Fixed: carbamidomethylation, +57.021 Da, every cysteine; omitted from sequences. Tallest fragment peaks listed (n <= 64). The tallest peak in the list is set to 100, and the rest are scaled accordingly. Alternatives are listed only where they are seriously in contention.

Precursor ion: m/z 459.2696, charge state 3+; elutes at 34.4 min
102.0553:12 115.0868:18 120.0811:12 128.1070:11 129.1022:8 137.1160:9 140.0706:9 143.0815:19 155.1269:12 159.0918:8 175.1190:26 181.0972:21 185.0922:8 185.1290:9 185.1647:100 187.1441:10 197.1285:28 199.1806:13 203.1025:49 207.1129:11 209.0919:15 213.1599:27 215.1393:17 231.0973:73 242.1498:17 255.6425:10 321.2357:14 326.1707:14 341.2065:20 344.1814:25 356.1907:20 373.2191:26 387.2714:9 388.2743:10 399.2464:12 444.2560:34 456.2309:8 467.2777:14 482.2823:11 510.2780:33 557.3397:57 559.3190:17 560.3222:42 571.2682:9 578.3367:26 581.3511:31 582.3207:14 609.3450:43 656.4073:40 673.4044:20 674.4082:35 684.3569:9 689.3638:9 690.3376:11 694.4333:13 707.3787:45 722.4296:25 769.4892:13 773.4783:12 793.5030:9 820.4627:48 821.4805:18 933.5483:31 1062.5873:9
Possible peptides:
* VLTELLEQER[Label:13C(6)15N(4)]K[Label:13C(6)15N(2)] (prob. 99%)
Formula: C47[13C]12H104N10[15N]6O20
Bonds covered: 8 of 10
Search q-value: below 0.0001
Source protein: Treacle protein (TCOF1, Q13428)
Location: 1318-1328
Species: Homo sapiens
Observed mass: 1374.787 Da
Residues the ladder does not order: V1-L2, Q8-E9
Identified fragments:
155.1269: y1
321.2357: y2
578.3367: y4
707.3787: y5
820.4627: y6
933.5483: y7
467.2777: y7++
1062.5873: y8
582.3207: y9++
213.1599: b2
137.1160: y1-H2O
560.3222: y4-H2O
689.3638: y5-H2O
185.1647: a2
326.1707: internal LTE-H2O
344.1814: internal LTE
102.0553: immonium E

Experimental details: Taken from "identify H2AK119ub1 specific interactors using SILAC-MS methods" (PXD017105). The sample was taken from Homo sapiens. Recorded for this sample: strain: HEK293T; material: nuclear extract pull-down; extract: mononucleosome pull-down, in-gel digest; bait: H2AK119ub1 mononucleosome and unmodified H2A mononucleosome mixed. Enzyme: trypsin. MS/MS on Q Exactive, fragmentation by HCD.